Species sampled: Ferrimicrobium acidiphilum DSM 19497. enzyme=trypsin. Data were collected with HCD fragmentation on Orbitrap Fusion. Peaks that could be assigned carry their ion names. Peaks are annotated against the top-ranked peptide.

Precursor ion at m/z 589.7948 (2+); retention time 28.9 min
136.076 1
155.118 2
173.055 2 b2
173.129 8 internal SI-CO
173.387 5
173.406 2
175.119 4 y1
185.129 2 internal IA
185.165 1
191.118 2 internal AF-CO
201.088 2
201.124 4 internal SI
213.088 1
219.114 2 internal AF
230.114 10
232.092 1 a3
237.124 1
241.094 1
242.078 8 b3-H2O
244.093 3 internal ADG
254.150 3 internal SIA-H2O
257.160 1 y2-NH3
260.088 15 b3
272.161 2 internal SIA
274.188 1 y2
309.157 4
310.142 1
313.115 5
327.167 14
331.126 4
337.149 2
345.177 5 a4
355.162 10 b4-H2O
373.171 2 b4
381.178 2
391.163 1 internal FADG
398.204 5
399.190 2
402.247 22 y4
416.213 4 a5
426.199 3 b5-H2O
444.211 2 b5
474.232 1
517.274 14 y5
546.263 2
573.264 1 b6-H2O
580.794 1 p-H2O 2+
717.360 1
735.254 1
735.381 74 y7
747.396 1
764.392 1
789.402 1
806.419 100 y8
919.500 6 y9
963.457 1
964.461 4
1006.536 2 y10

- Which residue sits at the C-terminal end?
  Arginine, written R.

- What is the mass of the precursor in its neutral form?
  With 1.00728 as the proton mass, (m/z − 1.00728) × 2 = 1177.575 Da.

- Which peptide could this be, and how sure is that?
  GDSIAFADGAVR
Est. probability: 99%

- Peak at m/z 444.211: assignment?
  Identity of m/z 444.211: b5 - the first 5 residues (GDSIA), charge 1+.

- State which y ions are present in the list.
  y1, y2, y4, y5, y7, y8, y9 and y10.

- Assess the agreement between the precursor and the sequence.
  The m/z calculates to 589.7937, so the error is +1.9 ppm.